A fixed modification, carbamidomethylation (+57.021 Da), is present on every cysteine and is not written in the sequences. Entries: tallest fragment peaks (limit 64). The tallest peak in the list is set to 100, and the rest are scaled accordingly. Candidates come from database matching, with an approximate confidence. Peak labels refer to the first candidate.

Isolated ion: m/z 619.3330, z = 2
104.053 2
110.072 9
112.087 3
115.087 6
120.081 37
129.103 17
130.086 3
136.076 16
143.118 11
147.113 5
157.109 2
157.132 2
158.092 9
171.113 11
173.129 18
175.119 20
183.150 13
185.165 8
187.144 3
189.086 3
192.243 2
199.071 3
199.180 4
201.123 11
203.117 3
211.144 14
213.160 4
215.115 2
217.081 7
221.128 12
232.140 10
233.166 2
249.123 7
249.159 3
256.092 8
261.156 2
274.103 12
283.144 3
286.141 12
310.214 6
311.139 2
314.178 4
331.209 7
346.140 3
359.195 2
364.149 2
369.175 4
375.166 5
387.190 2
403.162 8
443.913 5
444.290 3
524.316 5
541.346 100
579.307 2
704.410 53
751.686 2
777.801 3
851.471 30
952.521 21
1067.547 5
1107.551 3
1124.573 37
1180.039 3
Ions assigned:
175.119 y1
232.140 y2
331.209 y3
444.290 y4
541.346 y5
704.410 y6
851.471 y7
952.521 y8
1067.547 y9
1124.573 y10
171.113 b2
286.141 b3
387.190 b4
157.109 y1-H2O
158.092 y1-NH3
215.115 y2-NH3
314.178 y3-NH3
524.316 y5-NH3
1107.551 y10-NH3
369.175 b4-H2O
143.118 a2
359.195 a4
183.150 internal-PI-CO
185.165 internal-IV-CO
189.086 internal-DT-CO
199.071 internal-DT-H2O
211.144 internal-PI
213.160 internal-IV
217.081 internal-DT
221.128 internal-TF-CO
249.123 internal-TF
256.092 internal-GDT-H2O
274.103 internal-GDT
283.144 internal-FY-CO
310.214 internal-PIV
311.139 internal-FY
346.140 internal-DTF-H2O
364.149 internal-DTF
112.087 Imm-R-NH3
120.081 Imm-F
136.076 Imm-Y
Leading candidate: IGDTFYPIVGR
Confidence: 0.99
Not ruled out: none
Modified residues: none | Molecular formula: C58H88N14O16 | Calculated monoisotopic mass: 1236.6503 Da | Precursor mass error: +0.9 ppm | Bonds covered: 10 of 10 | Protein match: Alanine racemase (alr, A0A0B7GU37) | Precursor neutral mass: 1236.651 Da

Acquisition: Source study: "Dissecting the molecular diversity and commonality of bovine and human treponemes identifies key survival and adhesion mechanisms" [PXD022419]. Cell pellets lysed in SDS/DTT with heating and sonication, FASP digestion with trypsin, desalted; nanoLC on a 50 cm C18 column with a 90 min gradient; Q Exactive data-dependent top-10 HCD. The sample: material: cell pellet. Digestion enzyme: trypsin. The peptides were measured on Q Exactive.